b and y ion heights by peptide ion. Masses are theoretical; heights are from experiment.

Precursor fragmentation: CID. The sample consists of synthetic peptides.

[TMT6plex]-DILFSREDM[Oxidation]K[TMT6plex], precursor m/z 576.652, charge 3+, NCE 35
345.197 10 b_1
376.276 8 y_1
458.281 9 b_2
481.287 8 b_6++
505.761 2 y_6++
523.311 21 y_2
545.808 7 b_7++
603.322 100 b_8++
635.837 2 y_8++
638.338 3 y_3
676.840 4 b_9++
692.379 14 y_9++
718.434 10 b_4
767.381 3 y_4
805.466 3 b_5

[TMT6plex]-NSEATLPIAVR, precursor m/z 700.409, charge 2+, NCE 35
274.187 3 y_2
344.213 20 b_1
345.224 6 y_3
431.245 16 b_2
458.309 3 y_4
528.806 4 y_10++
555.361 42 y_5
560.288 56 b_3
631.325 27 b_4
668.445 35 y_6
732.373 47 b_5
769.493 27 y_7
840.530 60 y_8
845.457 100 b_6
942.509 4 b_7
969.573 25 y_9
1055.593 27 b_8
1056.605 43 y_10
1126.631 21 b_9
1225.699 27 b_10

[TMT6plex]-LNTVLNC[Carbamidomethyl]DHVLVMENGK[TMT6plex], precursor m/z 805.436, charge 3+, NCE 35
274.174 3 y_3++
343.254 7 b_1
376.276 19 y_1
404.215 1 y_5++
433.297 16 y_2
457.297 2 b_2
510.291 1 y_7++
547.340 30 y_3
558.345 9 b_3
559.826 7 y_8++
628.355 13 y_9++
648.832 83 b_9++
657.413 10 b_4
676.383 43 y_4
685.869 5 y_10++
698.366 73 b_10++
754.908 100 b_11++
765.884 9 y_11++
770.497 12 b_5
807.423 2 y_5
822.905 6 y_12++
869.963 28 b_13++
879.447 9 y_13++
884.540 3 b_6
906.492 43 y_6
928.982 2 y_14++
934.484 37 b_14++
979.505 9 y_15++
991.505 20 b_15++
1019.576 64 y_7
1036.527 14 y_16++
1044.571 5 b_7
1118.644 12 y_8
1159.598 23 b_8
1255.703 1 y_9
1296.657 2 b_9
1370.730 1 y_10

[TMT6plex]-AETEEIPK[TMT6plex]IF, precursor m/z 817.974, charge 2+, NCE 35
301.207 7 b_1
430.250 17 b_2
531.298 7 b_3
636.428 4 y_3
660.340 21 b_4
678.892 89 b_8++
733.481 100 y_4
735.434 89 b_9++
789.383 61 b_5
846.565 20 y_5
902.467 68 b_6
975.608 15 y_6
999.520 1 b_7
1104.650 8 y_7
1205.698 17 y_8
1334.740 7 y_9

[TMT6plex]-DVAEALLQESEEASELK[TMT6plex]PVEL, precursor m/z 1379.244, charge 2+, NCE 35
444.266 3 b_2
457.266 1 y_4
515.303 4 b_3
644.345 14 b_4
715.382 18 b_5
814.524 9 y_5
828.466 22 b_6
927.608 5 y_6
941.551 16 b_7
1056.650 3 y_7
1057.575 1 y_17++
1069.609 11 b_8
1143.682 9 y_8
1151.115 100 b_17++
1198.652 13 b_9
1199.641 7 b_18++
1214.719 8 y_9
1249.176 12 b_19++
1285.684 3 b_10
1313.697 18 b_20++
1343.762 6 y_10
1414.726 4 b_11
1472.805 2 y_11
1543.769 8 b_12
1559.837 9 y_12
1614.806 7 b_13
1688.879 6 y_13
1701.838 3 b_14
1816.938 5 y_14
1830.881 4 b_15
1930.022 5 y_15
1943.965 7 b_16

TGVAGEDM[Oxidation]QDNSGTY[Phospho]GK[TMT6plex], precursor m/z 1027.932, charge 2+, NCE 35
329.182 1 b_4
376.276 14 y_1
433.297 48 y_2
515.246 11 b_6
630.273 22 b_7
676.327 40 y_3
713.300 14 y_10++
770.813 4 y_11++
777.375 34 y_4
834.396 81 y_5
835.334 29 y_12++
863.845 87 y_13++
899.364 100 y_14++
905.367 21 b_9
921.428 71 y_6
948.898 20 y_15++
977.409 13 y_16++
1020.394 2 b_10
1035.471 32 y_7
1134.437 27 b_11
1150.498 52 y_8
1221.469 18 b_12
1278.490 4 b_13
1379.538 5 b_14
1425.592 35 y_10
1540.619 31 y_11
1622.568 8 b_15
1669.661 1 y_12
1679.589 4 b_16
1726.683 8 y_13

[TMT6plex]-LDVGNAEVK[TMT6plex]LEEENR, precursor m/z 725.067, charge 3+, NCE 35
289.162 27 y_2
343.254 7 b_1
418.204 14 y_3
458.281 55 b_2
547.247 21 y_4
557.350 12 b_3
573.819 8 y_7++
614.371 9 b_4
623.354 40 y_8++
676.290 6 y_5
687.875 7 y_9++
692.914 44 b_9++
728.414 2 b_5
749.456 17 b_10++
780.415 5 y_11++
789.374 9 y_6
799.451 10 b_6
808.926 10 y_12++
813.977 33 b_11++
858.460 100 y_13++
878.498 48 b_12++
915.973 30 y_14++
928.494 28 b_7
943.020 60 b_13++
1000.041 28 b_14++
1027.562 5 b_8
1146.632 3 y_7
1245.700 1 y_8

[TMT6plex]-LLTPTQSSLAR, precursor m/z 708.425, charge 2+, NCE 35
246.156 2 y_2
331.185 6 y_6++
343.254 58 b_1
359.240 14 y_3
430.235 2 y_8++
446.272 4 y_4
456.338 57 b_2
533.304 6 y_5
557.386 71 b_3
654.439 3 b_4
661.363 4 y_6
755.486 9 b_5
762.410 5 y_7
859.463 100 y_8
883.545 9 b_6
960.511 60 y_9
970.577 6 b_7
1057.609 15 b_8
1073.595 74 y_10
1170.693 8 b_9
1241.730 48 b_10

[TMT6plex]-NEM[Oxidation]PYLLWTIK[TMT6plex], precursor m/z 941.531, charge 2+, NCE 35
344.213 13 b_1
376.276 50 y_1
445.289 22 y_5++
473.256 78 b_2
489.360 28 y_2
590.407 54 y_3
620.291 27 b_3
769.928 4 y_10++
776.487 67 y_4
880.407 9 b_5
889.571 41 y_5
993.491 25 b_6
1002.655 21 y_6
1106.575 36 b_7
1165.718 6 y_7
1262.771 100 y_8
1292.655 17 b_8
1393.702 9 b_9
1409.806 17 y_9
1506.786 8 b_10
1538.849 4 y_10

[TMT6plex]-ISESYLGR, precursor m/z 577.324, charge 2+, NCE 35
175.119 11 y_1
232.140 4 y_2
343.254 34 b_1
345.224 5 y_3
430.286 11 b_2
508.288 7 y_4
559.329 69 b_3
595.320 81 y_5
646.361 24 b_4
724.362 10 y_6
809.424 70 b_5
811.394 100 y_7
922.508 53 b_6
979.530 42 b_7

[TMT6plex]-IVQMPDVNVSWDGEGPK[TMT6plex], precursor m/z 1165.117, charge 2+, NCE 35
343.254 9 b_1
376.276 6 y_1
442.323 19 b_2
473.328 13 y_2
530.350 37 y_3
570.381 58 b_3
659.393 3 y_4
701.422 56 b_4
716.414 100 y_5
798.474 1 b_5
814.910 3 y_13++
831.441 17 y_6
880.430 1 y_14++
913.501 56 b_6
1012.570 18 b_7
1017.520 14 y_7
1104.552 39 y_8
1126.613 16 b_8
1203.621 10 y_9
1225.681 21 b_9
1312.713 8 b_10
1317.664 22 y_10
1416.732 40 y_11
1498.793 3 b_11
1531.759 4 y_12
1613.819 66 b_12
1628.812 74 y_13
1670.841 2 b_13
1759.852 14 y_14
1799.884 18 b_14
1856.905 5 b_15
1887.911 5 y_15
1986.979 10 y_16

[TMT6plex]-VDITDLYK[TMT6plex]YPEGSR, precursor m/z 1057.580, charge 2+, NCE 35
319.172 6 y_3
329.239 3 b_1
444.266 40 b_2
448.215 1 y_4
545.268 18 y_5
557.350 8 b_3
614.830 3 y_8++
658.397 6 b_4
671.372 30 y_9++
703.918 5 b_8++
708.331 22 y_6
728.885 3 y_10++
773.424 94 b_5
779.409 4 y_11++
785.450 4 b_9++
833.976 1 b_10++
835.951 72 y_12++
886.508 16 b_6
893.465 13 y_13++
898.498 7 b_11++
927.008 3 b_12++
970.524 12 b_13++
1049.572 5 b_7
1065.589 14 y_7
1228.652 16 y_8
1341.736 100 y_9
1406.830 26 b_8
1456.763 13 y_10
1557.811 19 y_11
1569.893 24 b_9
1670.895 29 y_12
1785.922 14 y_13
1795.988 21 b_11
1940.042 7 b_13